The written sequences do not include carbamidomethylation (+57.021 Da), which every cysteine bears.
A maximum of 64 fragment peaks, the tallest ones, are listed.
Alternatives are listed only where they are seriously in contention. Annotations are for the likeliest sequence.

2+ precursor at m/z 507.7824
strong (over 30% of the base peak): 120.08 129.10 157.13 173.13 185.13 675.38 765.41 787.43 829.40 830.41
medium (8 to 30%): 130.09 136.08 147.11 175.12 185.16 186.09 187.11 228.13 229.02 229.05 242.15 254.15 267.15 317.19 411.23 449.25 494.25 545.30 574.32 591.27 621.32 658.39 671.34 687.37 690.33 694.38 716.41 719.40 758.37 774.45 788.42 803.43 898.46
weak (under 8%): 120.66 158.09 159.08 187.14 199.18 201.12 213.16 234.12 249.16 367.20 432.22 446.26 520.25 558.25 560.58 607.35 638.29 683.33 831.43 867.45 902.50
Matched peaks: y1 +R = 175.12; y3 +AA = 317.19; y4 +D = 432.22; y5 +L = 545.30; y6 +L = 658.39; y7 +E = 787.43; b2 +VQ = 228.13; y1-NH3 = 158.09; y8-NH3 = 898.46; y8-H2O^2+ = 449.25
Peptide: VQELLDAAR (90%)
Modifications: none; Molecular formula: C43H75N13O15; Monoisotopic mass: 1013.5506 Da; Explained intensity: 12%; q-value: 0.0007; Protein: E3 ubiquitin-protein ligase LRSAM1 (LRSAM1, Q6UWE0); Species: Homo sapiens; Precursor neutral mass: 1013.550 Da; Order taken from the database: V1-Q2

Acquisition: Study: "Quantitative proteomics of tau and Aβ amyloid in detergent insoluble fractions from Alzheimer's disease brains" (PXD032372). The sample comes from Homo sapiens. Recorded for this sample: material: frontal cortex; clinical group: Alzheimer's disease. Cleaved with trypsin. The instrument was Orbitrap Eclipse, and the fragmentation method was HCD.